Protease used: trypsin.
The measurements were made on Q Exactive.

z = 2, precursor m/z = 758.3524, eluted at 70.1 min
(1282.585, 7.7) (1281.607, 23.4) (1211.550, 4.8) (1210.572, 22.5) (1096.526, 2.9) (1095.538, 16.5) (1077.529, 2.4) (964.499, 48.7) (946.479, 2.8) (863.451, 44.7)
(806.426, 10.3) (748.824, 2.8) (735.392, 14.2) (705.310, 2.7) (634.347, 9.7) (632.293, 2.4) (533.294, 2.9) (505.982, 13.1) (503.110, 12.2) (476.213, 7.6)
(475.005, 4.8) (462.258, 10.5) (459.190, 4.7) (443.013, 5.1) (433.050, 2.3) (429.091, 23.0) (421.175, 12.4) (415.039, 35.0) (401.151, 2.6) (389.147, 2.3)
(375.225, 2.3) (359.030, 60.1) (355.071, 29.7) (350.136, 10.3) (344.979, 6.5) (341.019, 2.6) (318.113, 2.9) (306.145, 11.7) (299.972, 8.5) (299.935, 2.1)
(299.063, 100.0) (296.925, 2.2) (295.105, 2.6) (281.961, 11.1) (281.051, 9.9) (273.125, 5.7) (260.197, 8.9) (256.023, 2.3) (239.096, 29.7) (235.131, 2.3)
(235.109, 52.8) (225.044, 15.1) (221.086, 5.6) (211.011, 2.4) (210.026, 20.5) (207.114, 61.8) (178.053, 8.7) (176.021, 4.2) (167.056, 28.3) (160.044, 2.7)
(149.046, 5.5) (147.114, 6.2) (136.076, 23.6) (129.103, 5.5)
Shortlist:
#1 AYADMTGATTASDLK | firm, 99%
Chemical formula: C63H102N16O25S | Calculated monoisotopic mass: 1514.6923 Da | Precursor neutral mass: 1514.690 Da | Order not shown by the fragments: A1-Y2
Peak identities: [(147.11, "y_1"), (260.20, "y_2"), (375.23, "y_3"), (462.26, "y_4"), (533.29, "y_5"), (634.35, "y_6"), (735.39, "y_7"), (806.43, "y_8"), (863.45, "y_9"), (964.50, "y_10"), (1095.54, "y_11"), (1210.57, "y_12"), (1281.61, "y_13"), (235.11, "b_2"), (306.15, "b_3"), (421.18, "b_4"), (129.10, "y_1-H2O"), (946.48, "y_10-H2O"), (1077.53, "y_11-H2O"), (632.29, "y_13-H2O++"), (207.11, "a_2"), (318.11, "internal ADM"), (350.14, "internal YAD"), (136.08, "immonium Y")]